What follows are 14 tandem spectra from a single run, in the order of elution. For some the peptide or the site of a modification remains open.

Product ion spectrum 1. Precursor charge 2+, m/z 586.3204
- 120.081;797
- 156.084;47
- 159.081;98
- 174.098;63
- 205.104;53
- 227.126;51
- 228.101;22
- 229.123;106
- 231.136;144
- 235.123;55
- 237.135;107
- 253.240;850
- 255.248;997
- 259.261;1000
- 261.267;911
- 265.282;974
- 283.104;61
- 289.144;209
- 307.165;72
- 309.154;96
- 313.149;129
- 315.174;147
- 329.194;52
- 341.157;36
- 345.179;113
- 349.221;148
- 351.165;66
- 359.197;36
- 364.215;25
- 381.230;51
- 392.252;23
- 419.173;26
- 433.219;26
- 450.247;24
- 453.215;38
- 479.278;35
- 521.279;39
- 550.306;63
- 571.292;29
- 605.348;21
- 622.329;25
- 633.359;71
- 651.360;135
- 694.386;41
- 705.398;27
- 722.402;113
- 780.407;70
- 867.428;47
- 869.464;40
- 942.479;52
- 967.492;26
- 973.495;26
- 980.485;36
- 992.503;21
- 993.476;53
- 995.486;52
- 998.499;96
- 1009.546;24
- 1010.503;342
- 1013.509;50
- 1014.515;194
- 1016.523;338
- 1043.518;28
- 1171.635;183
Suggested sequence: [+304.2071]-SSATAFQR
Probability correct: 80%
Other possibilities: other (confidence 20%)
Fragment annotation: 120.081 is imm(F); 392.252 is b1; 433.219 is y3-NH3; 450.247 is y3; 479.278 is b2; 521.279 is y4; 550.306 is b3; 622.329 is y5; 633.359 is b4-H2O; 651.360 is b4; 722.402 is b5; 780.407 is y7; 869.464 is b6; 980.485 is b7-NH3; 1171.635 is p

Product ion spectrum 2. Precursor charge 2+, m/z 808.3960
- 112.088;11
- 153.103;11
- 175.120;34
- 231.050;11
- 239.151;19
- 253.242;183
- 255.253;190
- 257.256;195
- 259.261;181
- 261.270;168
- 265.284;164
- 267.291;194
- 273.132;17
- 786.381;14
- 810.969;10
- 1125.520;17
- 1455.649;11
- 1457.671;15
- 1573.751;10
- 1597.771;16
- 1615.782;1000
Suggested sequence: [+304.2071]-ADFMTNQTPMR
Probability correct: 60%
Other possibilities: other (confidence 40%)
Fragment annotation: 112.088 is imm(R-NH3); 175.120 is y1; 1125.520 is y9; 1615.782 is p

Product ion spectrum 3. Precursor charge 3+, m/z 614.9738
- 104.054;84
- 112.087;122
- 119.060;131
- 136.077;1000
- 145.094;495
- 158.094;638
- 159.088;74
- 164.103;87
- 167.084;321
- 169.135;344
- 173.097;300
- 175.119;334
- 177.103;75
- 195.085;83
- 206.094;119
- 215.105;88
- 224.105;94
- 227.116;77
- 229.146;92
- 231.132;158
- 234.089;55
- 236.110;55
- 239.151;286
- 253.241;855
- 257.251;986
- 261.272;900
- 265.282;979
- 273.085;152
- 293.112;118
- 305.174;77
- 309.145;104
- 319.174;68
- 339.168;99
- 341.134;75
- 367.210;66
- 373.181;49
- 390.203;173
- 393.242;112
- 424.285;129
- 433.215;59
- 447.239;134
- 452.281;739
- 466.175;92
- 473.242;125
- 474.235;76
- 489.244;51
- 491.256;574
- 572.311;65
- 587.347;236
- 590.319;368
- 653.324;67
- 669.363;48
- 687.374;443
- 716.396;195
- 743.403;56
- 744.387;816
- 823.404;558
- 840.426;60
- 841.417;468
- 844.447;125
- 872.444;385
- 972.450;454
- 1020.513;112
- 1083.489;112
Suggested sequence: not identified

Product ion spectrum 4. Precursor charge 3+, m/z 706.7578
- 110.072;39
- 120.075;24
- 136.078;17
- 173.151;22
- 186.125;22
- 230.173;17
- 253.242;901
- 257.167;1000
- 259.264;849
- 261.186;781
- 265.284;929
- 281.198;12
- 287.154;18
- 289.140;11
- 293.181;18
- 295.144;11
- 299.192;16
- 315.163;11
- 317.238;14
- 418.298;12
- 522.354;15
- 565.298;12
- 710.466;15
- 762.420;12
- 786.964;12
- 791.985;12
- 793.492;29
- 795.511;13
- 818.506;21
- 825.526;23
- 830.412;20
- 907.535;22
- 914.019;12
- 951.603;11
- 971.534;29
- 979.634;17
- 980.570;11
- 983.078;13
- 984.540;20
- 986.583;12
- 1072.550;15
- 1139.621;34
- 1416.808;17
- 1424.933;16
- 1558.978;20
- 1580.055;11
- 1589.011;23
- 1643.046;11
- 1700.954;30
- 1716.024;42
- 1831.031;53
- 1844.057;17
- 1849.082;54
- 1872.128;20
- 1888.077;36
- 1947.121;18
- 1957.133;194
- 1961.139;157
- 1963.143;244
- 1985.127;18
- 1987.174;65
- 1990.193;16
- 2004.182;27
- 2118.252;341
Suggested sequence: [+304.2071]-LEK[+304.2071]PAK[+304.2071]YEDI
Probability correct: 70%
Other possibilities: other (confidence 30%)
Fragment annotation: 136.078 is imm(Y); 418.298 is b1; 971.534 is y5; 979.634 is b3; 1139.621 is y7; 1580.055 is b6; 1700.954 is y9; 1872.128 is b8; 1987.174 is b9; 2118.252 is p

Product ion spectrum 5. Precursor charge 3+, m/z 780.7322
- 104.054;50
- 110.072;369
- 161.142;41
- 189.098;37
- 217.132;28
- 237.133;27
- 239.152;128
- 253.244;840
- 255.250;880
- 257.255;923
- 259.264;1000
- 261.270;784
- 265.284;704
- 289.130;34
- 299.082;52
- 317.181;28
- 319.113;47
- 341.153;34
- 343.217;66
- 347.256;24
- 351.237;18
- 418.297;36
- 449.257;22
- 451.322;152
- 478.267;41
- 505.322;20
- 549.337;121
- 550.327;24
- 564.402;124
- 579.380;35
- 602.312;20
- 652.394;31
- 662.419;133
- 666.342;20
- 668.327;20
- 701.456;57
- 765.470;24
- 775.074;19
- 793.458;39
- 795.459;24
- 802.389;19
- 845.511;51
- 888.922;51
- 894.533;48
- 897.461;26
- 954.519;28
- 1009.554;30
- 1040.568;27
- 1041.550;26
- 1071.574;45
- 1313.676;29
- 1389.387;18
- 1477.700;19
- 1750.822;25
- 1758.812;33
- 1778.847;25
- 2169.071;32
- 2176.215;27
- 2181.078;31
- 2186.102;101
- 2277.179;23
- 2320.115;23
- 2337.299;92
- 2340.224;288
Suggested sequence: [+304.2071]-SLFTGSGSC[+57.0215]EMNSVQK[+304.2071]
Probability correct: 70%
Other possibilities: other (confidence 30%)
Fragment annotation: 104.054 is imm(M); 451.322 is y1; 505.322 is b2; 579.380 is y2; 652.394 is b3; 765.470 is y4; 954.519 is b7; 1041.550 is b8

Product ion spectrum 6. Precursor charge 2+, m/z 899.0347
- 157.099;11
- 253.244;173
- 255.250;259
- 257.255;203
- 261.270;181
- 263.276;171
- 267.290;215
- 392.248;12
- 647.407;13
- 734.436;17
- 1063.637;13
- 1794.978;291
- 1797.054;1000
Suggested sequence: [+304.2071]-SVGVSPSLDLSK[+304.2071]
Probability correct: 90%
Formula: C67[13C]14H139N15[15N]4O25
Monoisotopic mass: 1796.0541 Da
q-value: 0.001
Residues the ladder does not order: V2-V4, P6-K12
Fragment annotation: 392.248 is b1; 647.407 is b4; 734.436 is b5; 1063.637 is y7; 1797.054 is p

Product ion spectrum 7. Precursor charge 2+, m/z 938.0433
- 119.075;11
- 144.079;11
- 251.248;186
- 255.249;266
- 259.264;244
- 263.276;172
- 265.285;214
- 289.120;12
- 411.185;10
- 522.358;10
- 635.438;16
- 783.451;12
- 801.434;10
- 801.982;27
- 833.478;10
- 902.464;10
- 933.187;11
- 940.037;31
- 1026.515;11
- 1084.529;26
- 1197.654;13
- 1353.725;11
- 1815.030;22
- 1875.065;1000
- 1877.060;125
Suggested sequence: [+304.2071]-NSEYVETIIAK[+304.2071]
Probability correct: 60%
Other possibilities: other (confidence 40%)
Fragment annotation: 522.358 is y2; 635.438 is y3; 1026.515 is b6; 1353.725 is b9; 1875.065 is p

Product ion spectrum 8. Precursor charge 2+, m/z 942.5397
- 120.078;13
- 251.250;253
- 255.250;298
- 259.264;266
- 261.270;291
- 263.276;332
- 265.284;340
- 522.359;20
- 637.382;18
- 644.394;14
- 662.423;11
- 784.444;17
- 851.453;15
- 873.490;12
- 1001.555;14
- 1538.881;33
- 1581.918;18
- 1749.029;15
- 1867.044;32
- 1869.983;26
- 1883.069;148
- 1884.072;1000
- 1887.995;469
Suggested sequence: [+304.2071]-PELTQQVFDAK[+304.2071]
Probability correct: 90%
Formula: C73[13C]14H140N16[15N]4O25
Monoisotopic mass: 1883.0650 Da
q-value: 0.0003
Residues the ladder does not order: P1-L3, T4-Q5, A10-K11
Fragment annotation: 120.078 is imm(F); 522.359 is y2; 637.382 is y3; 644.394 is b3; 784.444 is y4; 873.490 is b5; 1001.555 is b6; 1884.072 is p

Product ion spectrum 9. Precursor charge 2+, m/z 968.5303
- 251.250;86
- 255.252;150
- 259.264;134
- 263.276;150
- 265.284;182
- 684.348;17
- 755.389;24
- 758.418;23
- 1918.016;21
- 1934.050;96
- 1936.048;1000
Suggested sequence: [+304.2071]-SYEAPNIVFC[+57.0215]K[+304.2071]
Probability correct: 80%
Other possibilities: other (confidence 20%)
Fragment annotation: 684.348 is b3; 755.389 is b4; 758.418 is y3; 1936.048 is p

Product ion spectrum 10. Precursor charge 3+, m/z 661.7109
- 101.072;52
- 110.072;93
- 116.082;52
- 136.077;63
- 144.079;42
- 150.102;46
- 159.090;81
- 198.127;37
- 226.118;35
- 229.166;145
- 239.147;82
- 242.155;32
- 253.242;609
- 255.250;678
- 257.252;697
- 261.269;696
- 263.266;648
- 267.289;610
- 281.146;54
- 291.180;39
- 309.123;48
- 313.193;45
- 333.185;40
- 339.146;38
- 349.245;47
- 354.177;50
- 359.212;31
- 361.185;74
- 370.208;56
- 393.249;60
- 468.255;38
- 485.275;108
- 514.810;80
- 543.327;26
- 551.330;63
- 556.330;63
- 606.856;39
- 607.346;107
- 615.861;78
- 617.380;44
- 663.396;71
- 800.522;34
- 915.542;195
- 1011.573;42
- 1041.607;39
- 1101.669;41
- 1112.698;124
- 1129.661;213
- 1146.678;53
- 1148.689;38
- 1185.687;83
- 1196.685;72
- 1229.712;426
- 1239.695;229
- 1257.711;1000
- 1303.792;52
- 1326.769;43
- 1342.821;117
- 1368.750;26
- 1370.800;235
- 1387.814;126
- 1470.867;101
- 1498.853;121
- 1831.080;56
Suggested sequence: [+304.2071]-LRPEDITQIQPQQL
Probability correct: 70%
Other possibilities: other (confidence 30%)
Fragment annotation: 101.072 is imm(Q); 354.177 is int(QPQ); 370.208 is y3-H2O; 485.275 is y4; 514.810 is b6++; 556.330 is b7-H2O++; 1011.573 is b6-NH3; 1101.669 is a7; 1129.661 is b7; 1239.695 is b8-H2O; 1257.711 is b8; 1370.800 is b9; 1470.867 is a10; 1498.853 is b10

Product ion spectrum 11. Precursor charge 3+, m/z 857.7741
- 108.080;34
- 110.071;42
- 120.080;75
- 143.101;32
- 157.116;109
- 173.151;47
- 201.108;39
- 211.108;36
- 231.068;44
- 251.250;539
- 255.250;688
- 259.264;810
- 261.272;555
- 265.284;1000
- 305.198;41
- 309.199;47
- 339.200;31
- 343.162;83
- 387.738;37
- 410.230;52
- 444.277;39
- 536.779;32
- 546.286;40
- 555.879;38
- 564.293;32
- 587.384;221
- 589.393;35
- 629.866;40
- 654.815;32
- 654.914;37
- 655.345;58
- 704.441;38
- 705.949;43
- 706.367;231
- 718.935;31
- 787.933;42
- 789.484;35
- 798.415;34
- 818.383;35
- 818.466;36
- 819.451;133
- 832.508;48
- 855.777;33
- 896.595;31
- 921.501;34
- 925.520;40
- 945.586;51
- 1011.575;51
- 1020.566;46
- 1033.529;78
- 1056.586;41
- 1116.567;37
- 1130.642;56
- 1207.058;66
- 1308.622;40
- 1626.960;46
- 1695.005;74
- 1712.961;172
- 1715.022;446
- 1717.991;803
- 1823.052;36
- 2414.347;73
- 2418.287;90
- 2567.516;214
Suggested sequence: [+304.2071]-SGDAAIVDMVPGK[+304.2071]PMC[+57.0215]VES
Probability correct: 60%
Other possibilities: other (confidence 40%)
Fragment annotation: 546.286 is b3-H2O; 564.293 is b3; 706.367 is b5; 819.451 is b6; 925.520 is b13++

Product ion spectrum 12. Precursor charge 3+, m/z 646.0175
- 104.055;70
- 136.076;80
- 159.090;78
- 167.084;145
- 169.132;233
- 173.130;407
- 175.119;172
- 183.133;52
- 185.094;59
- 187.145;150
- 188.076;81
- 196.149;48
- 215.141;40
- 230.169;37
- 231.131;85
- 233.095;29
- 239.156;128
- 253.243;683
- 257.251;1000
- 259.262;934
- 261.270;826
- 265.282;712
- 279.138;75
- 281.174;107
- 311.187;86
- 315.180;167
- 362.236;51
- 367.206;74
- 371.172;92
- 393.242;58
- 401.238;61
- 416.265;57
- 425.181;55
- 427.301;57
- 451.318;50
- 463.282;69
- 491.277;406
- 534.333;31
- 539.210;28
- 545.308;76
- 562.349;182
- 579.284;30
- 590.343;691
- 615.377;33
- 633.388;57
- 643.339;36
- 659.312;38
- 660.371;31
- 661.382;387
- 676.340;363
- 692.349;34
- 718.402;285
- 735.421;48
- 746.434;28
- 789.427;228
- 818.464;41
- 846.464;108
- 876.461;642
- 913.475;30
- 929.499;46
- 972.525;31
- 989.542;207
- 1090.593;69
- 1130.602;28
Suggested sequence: [+304.2071]-GEVAGQTLSLMEQLR
Probability correct: 99%
Formula: C76[13C]7H143N21[15N]2O27S
Monoisotopic mass: 1935.0420 Da
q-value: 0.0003
Residues the ladder does not order: Q13-L14
Fragment annotation: 104.055 is imm(M); 175.119 is y1; 362.236 is b1; 416.265 is y3; 463.282 is a2; 491.277 is b2; 545.308 is y4; 562.349 is a3; 590.343 is b3; 633.388 is a4; 659.312 is y5-NH3; 661.382 is b4; 676.340 is y5; 718.402 is b5; 789.427 is y6; 818.464 is a6; 846.464 is b6; 876.461 is y7; 929.499 is b7-H2O; 972.525 is y8-NH3; 989.542 is y8; 1090.593 is y9; 1130.602 is b9-NH3

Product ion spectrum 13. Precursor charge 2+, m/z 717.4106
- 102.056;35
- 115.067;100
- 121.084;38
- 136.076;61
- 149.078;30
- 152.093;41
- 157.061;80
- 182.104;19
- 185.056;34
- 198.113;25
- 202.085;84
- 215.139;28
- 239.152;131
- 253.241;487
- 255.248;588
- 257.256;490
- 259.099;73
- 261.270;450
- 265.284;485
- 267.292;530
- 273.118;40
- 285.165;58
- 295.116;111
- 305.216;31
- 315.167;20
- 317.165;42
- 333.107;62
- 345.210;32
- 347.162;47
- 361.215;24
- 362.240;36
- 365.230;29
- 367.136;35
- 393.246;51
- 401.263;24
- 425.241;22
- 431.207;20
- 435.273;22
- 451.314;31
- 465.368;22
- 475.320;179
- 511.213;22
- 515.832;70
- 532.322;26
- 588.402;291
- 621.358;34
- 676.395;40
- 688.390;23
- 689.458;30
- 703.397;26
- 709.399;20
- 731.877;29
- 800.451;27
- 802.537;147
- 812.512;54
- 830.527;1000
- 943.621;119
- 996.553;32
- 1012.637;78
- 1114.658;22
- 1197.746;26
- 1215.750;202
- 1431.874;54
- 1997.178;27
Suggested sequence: [+304.2071]-GLIEIISNAAE
Probability correct: 95%
Formula: C57[13C]7H109N13[15N]2O21
Monoisotopic mass: 1432.8098 Da
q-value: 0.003
Protein's organism: Cricetulus griseus
Residues the ladder does not order: E4-I5, S7-A9, A10-E11
Fragment annotation: 102.056 is imm(E); 273.118 is int(SNA); 305.216 is cleaved tag; 315.167 is int(ISN); 362.240 is b1; 475.320 is b2; 588.402 is b3; 802.537 is a5; 812.512 is b5-H2O; 830.527 is b5; 943.621 is b6; 1012.637 is b7-H2O; 1215.750 is b9

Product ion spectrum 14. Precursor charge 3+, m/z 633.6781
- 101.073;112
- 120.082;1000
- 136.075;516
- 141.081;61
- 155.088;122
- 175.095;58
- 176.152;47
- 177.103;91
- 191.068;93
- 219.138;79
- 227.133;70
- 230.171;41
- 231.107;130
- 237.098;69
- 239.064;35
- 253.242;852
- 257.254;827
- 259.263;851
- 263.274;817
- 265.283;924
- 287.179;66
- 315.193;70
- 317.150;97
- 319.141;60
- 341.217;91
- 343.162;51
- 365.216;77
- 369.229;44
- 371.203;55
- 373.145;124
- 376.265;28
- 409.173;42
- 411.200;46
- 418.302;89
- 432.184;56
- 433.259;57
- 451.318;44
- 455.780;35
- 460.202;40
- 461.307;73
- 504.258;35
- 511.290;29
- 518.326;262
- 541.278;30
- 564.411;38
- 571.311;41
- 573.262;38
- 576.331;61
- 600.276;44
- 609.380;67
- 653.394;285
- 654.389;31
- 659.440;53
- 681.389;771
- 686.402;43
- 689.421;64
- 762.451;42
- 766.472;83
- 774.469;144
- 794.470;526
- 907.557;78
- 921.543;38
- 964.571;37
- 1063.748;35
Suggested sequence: [+304.2071]-VGGYILGEFGNLIAGD
Probability correct: 65%
Other possibilities: other (confidence 35%)
Fragment annotation: 120.082 is imm(F); 136.075 is imm(Y); 191.068 is y2; 319.141 is int(FGN); 341.217 is int(NLI); 461.307 is b2; 518.326 is b3; 653.394 is a4; 681.389 is b4; 794.470 is b5; 907.557 is b6; 964.571 is b7

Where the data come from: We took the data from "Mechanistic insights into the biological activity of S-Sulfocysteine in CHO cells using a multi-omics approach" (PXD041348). Sample organism: Cricetulus griseus. Experimental condition: run type: fraction series; strain: CHO-K1 GS; material: cells; extract: tryptic peptides, high pH reversed-phase fraction; fraction: fraction 3. The protein sample was treated with trypsin for digestion. Acquisition was done on timsTOF Pro.